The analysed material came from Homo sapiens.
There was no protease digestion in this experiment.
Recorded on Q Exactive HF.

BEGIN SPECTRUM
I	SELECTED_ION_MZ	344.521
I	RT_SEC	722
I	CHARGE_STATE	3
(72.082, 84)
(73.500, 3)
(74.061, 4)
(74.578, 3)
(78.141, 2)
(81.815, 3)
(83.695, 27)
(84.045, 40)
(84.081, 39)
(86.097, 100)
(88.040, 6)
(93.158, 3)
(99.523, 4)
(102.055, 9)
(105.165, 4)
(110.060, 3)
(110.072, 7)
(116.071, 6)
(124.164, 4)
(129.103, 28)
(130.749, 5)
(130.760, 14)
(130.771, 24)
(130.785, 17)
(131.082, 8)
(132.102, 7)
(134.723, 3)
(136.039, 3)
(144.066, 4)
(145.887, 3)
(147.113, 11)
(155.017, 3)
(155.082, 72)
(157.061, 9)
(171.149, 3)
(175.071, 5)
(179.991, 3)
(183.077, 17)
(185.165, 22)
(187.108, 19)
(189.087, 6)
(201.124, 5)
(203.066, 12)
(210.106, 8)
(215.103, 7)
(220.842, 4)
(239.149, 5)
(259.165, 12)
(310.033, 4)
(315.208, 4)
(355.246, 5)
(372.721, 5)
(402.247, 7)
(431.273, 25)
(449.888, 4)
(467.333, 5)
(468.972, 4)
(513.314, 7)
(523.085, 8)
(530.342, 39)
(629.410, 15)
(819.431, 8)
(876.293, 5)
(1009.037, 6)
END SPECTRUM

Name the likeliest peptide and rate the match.
* EASDVVRQK (99%)

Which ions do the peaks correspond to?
[(72.082, "immonium V"), (74.061, "y1++"), (84.045, "immonium E-H2O"), (84.081, "immonium K-NH3"), (88.040, "immonium D"), (102.055, "a1+"), (129.103, "y1-H2O+"), (147.113, "y1+"), (183.077, "b2-H2O+"), (315.208, "y5++"), (355.246, "VVR internal"), (372.721, "y6++"), (431.273, "y3+"), (513.314, "y4-NH3+"), (530.342, "y4+"), (629.410, "y5+")]

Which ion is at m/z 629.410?
m/z 629.410, ion y5+, the last 5 residues (VVRQK), charge 1+.

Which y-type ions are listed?
y1, y3, y4, y5 and y6.